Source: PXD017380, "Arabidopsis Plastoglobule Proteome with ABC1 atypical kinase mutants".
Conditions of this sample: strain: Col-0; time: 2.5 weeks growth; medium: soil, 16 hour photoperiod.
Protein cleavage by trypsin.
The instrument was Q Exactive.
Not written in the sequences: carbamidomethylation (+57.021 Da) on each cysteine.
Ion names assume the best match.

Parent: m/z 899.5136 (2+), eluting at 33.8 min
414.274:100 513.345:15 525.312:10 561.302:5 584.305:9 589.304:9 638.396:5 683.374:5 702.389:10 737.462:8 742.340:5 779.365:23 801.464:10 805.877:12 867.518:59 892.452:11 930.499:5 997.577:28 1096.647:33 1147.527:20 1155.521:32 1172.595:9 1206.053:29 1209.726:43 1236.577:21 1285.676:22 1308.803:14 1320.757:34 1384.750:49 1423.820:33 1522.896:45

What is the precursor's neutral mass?
A neutral mass of 1797.013 Da follows from (m/z − 1.00728) × 2.

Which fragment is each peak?
414.274: y_4, 513.345: y_5 +V, 997.577: y_9, 1096.647: y_10 +V, 1209.726: y_11 +L, 1308.803: y_12 +V, 1423.820: y_13 +D, 1522.896: y_14 +V, 589.304: b_5, 702.389: b_6 +L, 801.464: b_7 +V, 930.499: b_8 +E, 1172.595: b_10 +QN, 1285.676: b_11 +I, 1384.750: b_12 +V, 638.396: b_6-CH4SO, 737.462: b_7-CH4SO, 1320.757: b_12-CH4SO, 867.518: precursor-CH4SO^2+

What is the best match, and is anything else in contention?
KM(+15.99)VDVLVEQNIVPGIK
P(correct): 0.99

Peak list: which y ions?
y4, y5, y9, y10, y11, y12, y13 and y14.

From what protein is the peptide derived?
Fructose-bisphosphate aldolase 1, chloroplastic (FBA1, Q9SJU4), residues 132 to 147 (shared; other genes: 3).